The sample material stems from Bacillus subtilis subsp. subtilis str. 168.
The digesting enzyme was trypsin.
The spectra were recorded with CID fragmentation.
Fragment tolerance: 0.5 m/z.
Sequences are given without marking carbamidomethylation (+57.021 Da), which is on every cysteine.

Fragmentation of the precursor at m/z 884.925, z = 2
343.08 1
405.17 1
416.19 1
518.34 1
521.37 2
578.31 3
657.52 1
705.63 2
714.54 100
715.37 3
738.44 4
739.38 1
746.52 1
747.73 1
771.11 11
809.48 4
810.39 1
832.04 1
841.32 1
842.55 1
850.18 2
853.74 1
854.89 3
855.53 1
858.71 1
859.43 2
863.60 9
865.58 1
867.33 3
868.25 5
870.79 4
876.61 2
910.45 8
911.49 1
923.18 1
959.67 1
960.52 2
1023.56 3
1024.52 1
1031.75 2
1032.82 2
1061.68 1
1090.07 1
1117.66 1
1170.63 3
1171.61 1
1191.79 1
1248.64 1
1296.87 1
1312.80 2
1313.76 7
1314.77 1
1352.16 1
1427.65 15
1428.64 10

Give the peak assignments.
  578.31 y5+
  738.44 y6+
  809.48 y7+
  910.45 y8+
  1023.56 y9+
  1170.63 y10+
  1427.65 y12+
  714.54 y12++
  771.11 y13++
  1313.76 y11-NH3+
  705.63 y12-H2O++
  739.38 y6+ iso1
  810.39 y7+ iso1
  911.49 y8+ iso1
  1024.52 y9+ iso1
  1171.61 y10+ iso1
  1314.77 y11-NH3+ iso1
  1428.64 y12+ iso1

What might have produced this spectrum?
{"EVIPCFLTACGPNYK": 0.99}